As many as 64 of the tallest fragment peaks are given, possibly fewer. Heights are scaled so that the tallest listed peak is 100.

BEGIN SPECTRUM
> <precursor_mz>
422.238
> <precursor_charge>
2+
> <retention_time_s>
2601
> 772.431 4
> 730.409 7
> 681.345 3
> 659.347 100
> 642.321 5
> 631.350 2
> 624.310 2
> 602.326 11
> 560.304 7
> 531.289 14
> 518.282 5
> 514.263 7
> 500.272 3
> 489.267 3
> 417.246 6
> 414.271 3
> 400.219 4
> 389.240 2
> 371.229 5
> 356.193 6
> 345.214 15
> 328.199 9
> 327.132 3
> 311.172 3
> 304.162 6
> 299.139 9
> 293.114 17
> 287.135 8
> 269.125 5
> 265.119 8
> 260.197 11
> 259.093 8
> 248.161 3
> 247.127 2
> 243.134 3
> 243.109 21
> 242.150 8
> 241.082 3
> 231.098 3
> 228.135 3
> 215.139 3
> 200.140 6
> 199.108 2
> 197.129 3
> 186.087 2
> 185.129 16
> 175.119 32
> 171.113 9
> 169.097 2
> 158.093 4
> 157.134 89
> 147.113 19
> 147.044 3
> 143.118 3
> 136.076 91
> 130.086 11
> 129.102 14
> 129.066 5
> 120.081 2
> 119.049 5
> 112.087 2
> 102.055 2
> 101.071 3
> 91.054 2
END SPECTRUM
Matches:
- ALGANIER	99%
PTMs: none
Explained intensity: 56%
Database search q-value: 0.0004
Protein: UDP-N-acetylglucosamine 1-carboxyvinyltransferase (murA, Q8RIQ1)
Location: 411-418
Taxon: Fusobacterium nucleatum
Order taken from the database: none
Annotation:
mz,ion
659.347,y6
157.134,a2
175.119,y1
243.109,internal GAN
185.129,b2
531.289,y4
602.326,y5
171.113,internal LG
242.150,b3
287.135,y2-NH3
514.263,y4-NH3
417.246,y3
200.140,internal NI-CO
304.162,y2
356.193,internal LGAN
129.066,internal GA
642.321,y6-NH3
158.093,y1-NH3
772.431,y7
400.219,y3-NH3
215.139,internal IE-CO
101.071,internal GA-CO
143.118,internal LG-CO
228.135,internal NI
243.134,internal IE
186.087,internal AN
112.087,immonium R-NH3
102.055,immonium E

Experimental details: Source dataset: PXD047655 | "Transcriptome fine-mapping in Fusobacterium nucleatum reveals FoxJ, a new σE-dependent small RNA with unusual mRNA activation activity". Sample organism: Fusobacterium nucleatum subsp. nucleatum ATCC 23726. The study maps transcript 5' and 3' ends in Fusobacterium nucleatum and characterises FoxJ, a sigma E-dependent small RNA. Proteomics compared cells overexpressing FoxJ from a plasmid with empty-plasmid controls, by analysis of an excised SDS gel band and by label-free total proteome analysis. Conditions of this sample: strain: ATCC 23726; material: cells; genome: NZ_CP028109.1. Proteins were proteolysed with trypsin. How were the spectra acquired? On Orbitrap Fusion, using HCD.